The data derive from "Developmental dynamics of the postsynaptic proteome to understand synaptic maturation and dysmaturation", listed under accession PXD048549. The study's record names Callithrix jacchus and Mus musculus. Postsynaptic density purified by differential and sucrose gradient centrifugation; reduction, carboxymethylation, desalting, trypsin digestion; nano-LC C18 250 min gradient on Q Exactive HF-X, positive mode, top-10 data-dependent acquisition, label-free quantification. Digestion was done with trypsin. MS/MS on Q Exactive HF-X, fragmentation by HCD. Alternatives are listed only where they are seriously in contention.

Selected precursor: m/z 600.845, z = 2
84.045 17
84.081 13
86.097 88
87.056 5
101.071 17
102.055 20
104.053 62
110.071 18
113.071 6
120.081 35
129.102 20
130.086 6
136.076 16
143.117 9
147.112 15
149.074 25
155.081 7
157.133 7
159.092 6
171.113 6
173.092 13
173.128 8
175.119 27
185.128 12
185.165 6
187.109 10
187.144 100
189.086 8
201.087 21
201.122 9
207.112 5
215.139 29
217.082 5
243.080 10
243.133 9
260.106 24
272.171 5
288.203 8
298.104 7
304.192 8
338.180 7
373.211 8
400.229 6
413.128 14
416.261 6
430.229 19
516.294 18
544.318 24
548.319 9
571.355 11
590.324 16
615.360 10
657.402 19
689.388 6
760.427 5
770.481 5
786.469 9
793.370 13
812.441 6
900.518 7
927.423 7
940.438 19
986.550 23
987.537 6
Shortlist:
* TIAEGENLLLK (highly likely, 90%)
Chemical formula: C53H93N13O18; Backbone bonds with an ion: 3 of 10; Protein's organism: Callithrix jacchus; Stretches of unproven order: T1-I2, A3-E4, G5-L10
Annotated peaks: {"E-H2O immonium": 84.045, "K-NH3 immonium": 84.081, "L/I immonium": 86.097, "N immonium": 87.056, "E immonium": 102.055, "y1-H2O": 129.102, "y1-NH3": 130.086, "y1": 147.112, "a2": 187.144, "b2": 215.139, "y7": 786.469, "y9": 986.550}